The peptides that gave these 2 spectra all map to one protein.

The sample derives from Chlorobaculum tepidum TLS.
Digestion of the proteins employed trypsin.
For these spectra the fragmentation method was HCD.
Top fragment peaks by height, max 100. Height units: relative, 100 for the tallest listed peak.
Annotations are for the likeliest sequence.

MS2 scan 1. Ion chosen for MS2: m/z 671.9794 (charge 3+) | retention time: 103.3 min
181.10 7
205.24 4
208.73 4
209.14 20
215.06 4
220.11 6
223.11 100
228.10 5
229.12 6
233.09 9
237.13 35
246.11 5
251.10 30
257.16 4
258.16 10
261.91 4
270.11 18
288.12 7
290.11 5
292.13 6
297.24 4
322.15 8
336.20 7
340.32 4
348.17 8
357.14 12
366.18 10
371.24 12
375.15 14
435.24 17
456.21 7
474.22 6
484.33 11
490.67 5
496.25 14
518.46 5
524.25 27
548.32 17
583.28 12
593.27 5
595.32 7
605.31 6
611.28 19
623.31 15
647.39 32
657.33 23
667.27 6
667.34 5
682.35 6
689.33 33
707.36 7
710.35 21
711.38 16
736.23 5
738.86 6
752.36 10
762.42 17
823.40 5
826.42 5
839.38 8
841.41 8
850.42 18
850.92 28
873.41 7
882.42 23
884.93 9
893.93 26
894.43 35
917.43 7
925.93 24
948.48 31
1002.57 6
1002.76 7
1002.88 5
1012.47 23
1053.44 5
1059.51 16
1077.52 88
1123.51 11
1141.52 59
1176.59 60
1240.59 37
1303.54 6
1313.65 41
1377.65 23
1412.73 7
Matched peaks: [(223.11, "a2"), (1077.52, "y9-CH4SO"), (1176.59, "y10-CH4SO"), (1141.52, "y9"), (1313.65, "y11-CH4SO"), (1240.59, "y10"), (894.43, "y16-CH4SO++ isotope"), (689.33, "y11++"), (647.39, "y5-CH4SO"), (948.48, "y8-CH4SO"), (251.10, "b2"), (850.92, "y15-CH4SO++ isotope"), (893.93, "y16-CH4SO++"), (925.93, "y16++"), (882.42, "y15++"), (657.33, "y11-CH4SO++"), (1012.47, "y8"), (1377.65, "y11"), (850.42, "y15-CH4SO++"), (270.11, "int. GTE-H2O"), (762.42, "y6-CH4SO"), (548.32, "y4"), (435.24, "y3"), (711.38, "y5"), (375.15, "int. SGTE"), (371.24, "y3-CH4SO"), (484.33, "y4-CH4SO"), (1123.51, "y9-H2O"), (258.16, "y2-CH4SO"), (366.18, "int. EVH"), (233.09, "b2-H2O"), (348.17, "int. EVH-H2O"), (322.15, "y2"), (336.20, "int. VHV"), (873.41, "b8"), (288.12, "int. GTE"), (738.86, "y12++"), (1303.54, "b12"), (826.42, "y6"), (246.11, "int. SGT"), (228.10, "int. SGT-H2O"), (290.11, "b3-H2O")]
Match: YSGTEVHVEGEDYLIM[+15.9949]R - 0.99

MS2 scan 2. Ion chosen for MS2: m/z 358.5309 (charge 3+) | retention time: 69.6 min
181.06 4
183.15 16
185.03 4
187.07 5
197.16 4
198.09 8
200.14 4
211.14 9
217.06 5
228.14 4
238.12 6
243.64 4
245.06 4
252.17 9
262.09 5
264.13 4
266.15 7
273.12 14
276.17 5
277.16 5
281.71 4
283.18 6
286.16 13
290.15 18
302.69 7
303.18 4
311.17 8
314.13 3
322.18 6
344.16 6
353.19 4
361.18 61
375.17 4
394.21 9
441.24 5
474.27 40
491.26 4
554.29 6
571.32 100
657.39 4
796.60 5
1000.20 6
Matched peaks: [(571.32, "y5"), (361.18, "y3"), (474.27, "y4"), (290.15, "y2"), (183.15, "int. PL-CO"), (273.12, "y2-NH3"), (286.16, "y5++"), (211.14, "int. PL"), (311.17, "b3-CH4SO"), (198.09, "b2-CH4SO"), (344.16, "y3-NH3"), (554.29, "y5-NH3"), (277.16, "y5-H2O++"), (262.09, "b2"), (187.07, "int. AD"), (375.17, "b3"), (245.06, "b2-NH3"), (200.14, "int. NL-CO"), (228.14, "int. NL")]
Match: M[+15.9949]NLKPLADR - 0.99

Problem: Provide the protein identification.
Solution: Co-chaperonin GroES (groES, Q8KF03).

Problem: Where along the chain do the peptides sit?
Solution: MNLKPLADR (1-9), YSGTEVHVEGEDYLIMR (70-86).

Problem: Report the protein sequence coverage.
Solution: 26/95 residues (27%).